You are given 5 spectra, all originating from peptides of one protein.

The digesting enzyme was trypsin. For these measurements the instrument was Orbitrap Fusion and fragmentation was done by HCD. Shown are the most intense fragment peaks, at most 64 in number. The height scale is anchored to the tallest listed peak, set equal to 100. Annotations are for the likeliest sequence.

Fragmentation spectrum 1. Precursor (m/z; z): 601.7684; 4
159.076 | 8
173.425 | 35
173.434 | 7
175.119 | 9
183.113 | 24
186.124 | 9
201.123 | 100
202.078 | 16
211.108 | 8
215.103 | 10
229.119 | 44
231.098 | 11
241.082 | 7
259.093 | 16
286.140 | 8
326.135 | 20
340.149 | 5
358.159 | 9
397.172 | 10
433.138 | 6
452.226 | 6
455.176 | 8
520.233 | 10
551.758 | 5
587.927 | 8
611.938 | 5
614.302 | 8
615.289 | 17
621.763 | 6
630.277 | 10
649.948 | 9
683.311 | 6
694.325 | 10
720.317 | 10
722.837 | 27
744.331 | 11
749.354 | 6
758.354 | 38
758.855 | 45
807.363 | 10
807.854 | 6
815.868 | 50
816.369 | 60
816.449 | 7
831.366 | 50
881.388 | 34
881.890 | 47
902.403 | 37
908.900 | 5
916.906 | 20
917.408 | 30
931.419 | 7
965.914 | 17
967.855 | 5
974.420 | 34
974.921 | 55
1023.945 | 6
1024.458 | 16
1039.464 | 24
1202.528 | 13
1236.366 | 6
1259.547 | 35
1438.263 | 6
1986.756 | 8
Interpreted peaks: {"a2": 201.123, "y14^2+ M+1": 816.369, "y17^2+ M+1": 974.921, "y6": 831.366, "y14^2+": 815.868, "y15^2+ M+1": 881.890, "y13^2+ M+1": 758.855, "b2": 229.119, "y13^2+": 758.354, "y7": 902.403, "y10": 1259.547, "y15^2+": 881.388, "y17^2+": 974.420, "y16^2+ M+1": 917.408, "y12^2+": 722.837, "y8": 1039.464, "y16^2+": 916.906, "y17-NH3^2+": 965.914, "y4": 615.289, "EE internal": 259.093, "b12": 1202.528, "y5": 744.331, "EE-CO internal": 231.098, "y10^2+": 630.277, "y8^2+": 520.233, "VD internal": 215.103, "y11^2+": 694.325, "y1": 175.119, "b3": 358.159, "y17^3+": 649.948, "GK internal": 186.124, "b2-H2O": 211.108, "VDA internal": 286.140, "y15^3+": 587.927, "AS internal": 159.076, "EE-H2O internal": 241.082, "y10-NH3^2+": 621.763, "y13-H2O^2+": 749.354, "y18^2+": 1023.945, "DAMD internal": 433.138, "y3": 452.226, "b13^2+": 683.311, "b3-H2O": 340.149}
First choice: VEEVDAMDAGKGYHASEYYNR
Assignment confidence: 99%

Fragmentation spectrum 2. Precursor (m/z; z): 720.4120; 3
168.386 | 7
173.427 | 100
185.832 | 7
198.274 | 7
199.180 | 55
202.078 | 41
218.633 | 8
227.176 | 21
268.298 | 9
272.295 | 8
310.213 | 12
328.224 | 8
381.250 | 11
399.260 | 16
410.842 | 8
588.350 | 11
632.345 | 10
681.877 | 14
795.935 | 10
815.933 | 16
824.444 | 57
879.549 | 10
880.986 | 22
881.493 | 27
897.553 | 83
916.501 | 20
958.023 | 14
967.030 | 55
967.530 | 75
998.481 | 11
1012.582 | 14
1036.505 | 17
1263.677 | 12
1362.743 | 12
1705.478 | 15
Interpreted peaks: {"y8": 897.553, "y18^2+ M+1": 967.530, "y15^2+": 824.444, "a2": 199.180, "y18^2+": 967.030, "y16^2+ M+1": 881.493, "y16^2+": 880.986, "b2": 227.176, "y17^2+": 916.501, "y15-NH3^2+": 815.933, "b4": 399.260, "y9": 1012.582, "y12^2+": 681.877, "y18-H2O^2+": 958.023, "y12": 1362.743, "y11": 1263.677, "b3-H2O": 310.213, "b4-H2O": 381.250, "y5": 588.350, "y14^2+": 795.935, "y8-H2O": 879.549, "y11^2+": 632.345, "b3": 328.224}
First choice: LITAIGEVVNHDPVIGDRLK
Assignment confidence: 99%

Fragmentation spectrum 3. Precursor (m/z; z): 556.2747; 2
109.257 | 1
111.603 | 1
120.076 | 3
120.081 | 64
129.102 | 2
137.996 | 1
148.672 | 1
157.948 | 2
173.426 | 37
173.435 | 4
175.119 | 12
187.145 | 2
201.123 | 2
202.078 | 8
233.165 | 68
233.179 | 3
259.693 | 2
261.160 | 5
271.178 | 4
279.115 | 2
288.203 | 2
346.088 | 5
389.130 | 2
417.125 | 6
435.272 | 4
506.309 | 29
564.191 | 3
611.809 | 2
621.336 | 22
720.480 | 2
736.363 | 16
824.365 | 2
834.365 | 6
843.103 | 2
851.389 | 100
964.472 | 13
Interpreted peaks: {"y7": 851.389, "a2": 233.165, "Imm-F": 120.081, "y4": 506.309, "y5": 621.336, "y6": 736.363, "y8": 964.472, "y1": 175.119, "y7-NH3": 834.365, "DDDA internal": 417.125, "DDD internal": 346.088, "b2": 261.160, "y3": 435.272, "y2-NH3": 271.178, "y2": 288.203}
First choice: FIDDDAFIR
Assignment confidence: 99%

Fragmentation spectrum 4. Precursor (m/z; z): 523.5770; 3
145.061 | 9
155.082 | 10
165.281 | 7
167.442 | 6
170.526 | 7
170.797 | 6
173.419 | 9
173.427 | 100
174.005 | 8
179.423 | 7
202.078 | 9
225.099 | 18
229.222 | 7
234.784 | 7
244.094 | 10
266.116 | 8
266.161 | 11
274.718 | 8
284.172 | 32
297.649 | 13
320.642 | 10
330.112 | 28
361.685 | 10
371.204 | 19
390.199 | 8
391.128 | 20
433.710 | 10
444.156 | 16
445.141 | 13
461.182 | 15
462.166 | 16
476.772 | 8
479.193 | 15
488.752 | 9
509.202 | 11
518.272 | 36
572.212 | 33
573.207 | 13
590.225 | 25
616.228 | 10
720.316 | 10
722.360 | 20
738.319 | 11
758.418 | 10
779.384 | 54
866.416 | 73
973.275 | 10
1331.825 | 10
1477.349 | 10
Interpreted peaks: {"y8": 866.416, "y7": 779.384, "y4": 518.272, "b5-H2O": 572.212, "y2": 284.172, "b3-NH3": 330.112, "b5": 590.225, "M[Oxidation]DQ internal": 391.128, "y6": 722.360, "y3": 371.204, "SH internal": 225.099, "b4": 462.166, "b4-H2O": 444.156, "b4-NH3": 445.141, "y2-H2O": 266.161, "y8^2+": 433.710, "DQ internal": 244.094, "y6^2+": 361.685, "SG internal": 145.061, "y7^2+": 390.199}
First choice: QAM[Oxidation]DQISGGFFSHK
Assignment confidence: 99%

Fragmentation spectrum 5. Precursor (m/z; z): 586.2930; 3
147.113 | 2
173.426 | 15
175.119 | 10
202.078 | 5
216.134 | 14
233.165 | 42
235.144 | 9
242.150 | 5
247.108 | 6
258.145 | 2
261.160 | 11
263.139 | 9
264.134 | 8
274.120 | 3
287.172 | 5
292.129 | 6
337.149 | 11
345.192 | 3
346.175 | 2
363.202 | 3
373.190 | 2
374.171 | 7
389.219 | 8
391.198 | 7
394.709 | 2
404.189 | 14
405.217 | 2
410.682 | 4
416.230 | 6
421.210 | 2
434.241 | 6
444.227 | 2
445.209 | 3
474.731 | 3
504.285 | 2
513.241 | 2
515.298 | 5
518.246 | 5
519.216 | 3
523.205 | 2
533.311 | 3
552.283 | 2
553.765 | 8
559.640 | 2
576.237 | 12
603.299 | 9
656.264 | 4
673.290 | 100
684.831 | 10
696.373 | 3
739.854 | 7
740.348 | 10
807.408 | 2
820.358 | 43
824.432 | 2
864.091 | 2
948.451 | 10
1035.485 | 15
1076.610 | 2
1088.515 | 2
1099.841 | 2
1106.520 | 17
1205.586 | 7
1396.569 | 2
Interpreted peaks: {"y6": 673.290, "y7": 820.358, "a2": 233.165, "y10": 1106.520, "y9": 1035.485, "y3": 404.189, "SK internal": 216.134, "y5": 576.237, "y6^2+": 337.149, "b2": 261.160, "y8": 948.451, "y1": 175.119, "y13-NH3^2+": 740.348, "y12^2+": 684.831, "YV-CO internal": 235.144, "y11^2+": 603.299, "YV internal": 263.139, "QY-CO internal": 264.134, "b3": 389.219, "y10^2+": 553.765, "y11": 1205.586, "y13-H2O^2+": 739.854, "QYV internal": 391.198, "ASKF internal": 434.241, "QY internal": 292.129, "LQ internal": 242.150, "ASK internal": 287.172, "y9^2+": 518.246, "y6-NH3": 656.264, "y7^2+": 410.682, "y4": 519.216, "y8^2+": 474.731, "SKF-H2O internal": 345.192, "SKF internal": 363.202, "y10-H2O": 1088.515, "b4": 552.283, "YVAS internal": 421.210, "VAS internal": 258.145, "LQYV internal": 504.285}
First choice: FLQYVASKFPGDNDR
Assignment confidence: 99%

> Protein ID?
Alpha-1,4 glucan phosphorylase (pygma, B5DG55, Salmo salar).

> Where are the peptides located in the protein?
FLQYVASKFPGDNDR (411-425), FIDDDAFIR (525-533), LITAIGEVVNHDPVIGDRLK (623-642), VEEVDAMDAGKGYHASEYYNR (716-736), QAMDQISGGFFSHK (742-755).

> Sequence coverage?
Coverage by residue: 79 of 844 (9%).